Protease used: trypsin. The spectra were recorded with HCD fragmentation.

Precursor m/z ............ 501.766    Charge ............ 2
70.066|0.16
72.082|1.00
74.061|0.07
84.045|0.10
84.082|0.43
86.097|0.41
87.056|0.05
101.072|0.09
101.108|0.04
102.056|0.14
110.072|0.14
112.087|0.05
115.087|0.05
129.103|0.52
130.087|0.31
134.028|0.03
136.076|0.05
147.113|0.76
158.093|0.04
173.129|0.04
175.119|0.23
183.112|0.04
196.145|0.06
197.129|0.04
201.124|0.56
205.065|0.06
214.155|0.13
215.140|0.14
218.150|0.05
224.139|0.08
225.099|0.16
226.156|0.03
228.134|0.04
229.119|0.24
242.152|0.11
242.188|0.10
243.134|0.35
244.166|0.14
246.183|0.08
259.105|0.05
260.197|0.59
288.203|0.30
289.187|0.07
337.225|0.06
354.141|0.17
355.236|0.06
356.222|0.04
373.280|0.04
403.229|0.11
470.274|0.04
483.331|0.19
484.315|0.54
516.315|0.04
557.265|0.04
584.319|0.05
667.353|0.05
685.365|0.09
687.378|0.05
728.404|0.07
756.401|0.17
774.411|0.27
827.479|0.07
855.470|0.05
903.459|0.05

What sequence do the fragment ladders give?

Precursor (2+) at m/z 501.766: neutral mass 1001.517 Da.

Beginning at water plus a proton (19.018), read the y ions from the C-terminus:
y1 147.113: +128.095 = K
y2 218.150: +71.037 = A
y3 289.187: +71.037 = A
y4 403.229: +114.042 = N
y5 516.315: +113.086 = L/I
y7 687.378: +171.063 = a gap consistent with G + N
y8 774.411: +87.033 = S
y9 903.459: +129.048 = possibly E
From the final y ion to the whole peptide (MH+): 99.07 = V

Reading, N- to C-terminus: V{129.048}S{171.063}LNAAK (unresolved stretches are given as masses). Read L as L or I.

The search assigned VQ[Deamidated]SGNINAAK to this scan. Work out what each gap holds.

Gap 129.048 -> Q[Deamidated] (129.043)
Gap 171.063 -> GN (171.064)
The whole peptide comes to 1001.514 Da, against 1001.517 measured.

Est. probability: 0.99
Marked peaks:
147.11	y(1) +K
218.15	y(2) +A
289.19	y(3) +A
403.23	y(4) +N
516.32	y(5) +I
687.38	y(7) +GN
774.41	y(8) +S
903.46	y(9) +Q[Deamidated]
229.12	b(2) +VQ[Deamidated]
129.10	y(1)-H2O
130.09	y(1)-NH3
756.40	y(8)-H2O
201.12	a(2)
259.11	int(SGN)
72.08	immonium V
84.08	immonium K-NH3
86.10	immonium L/I
87.06	immonium N
101.11	immonium K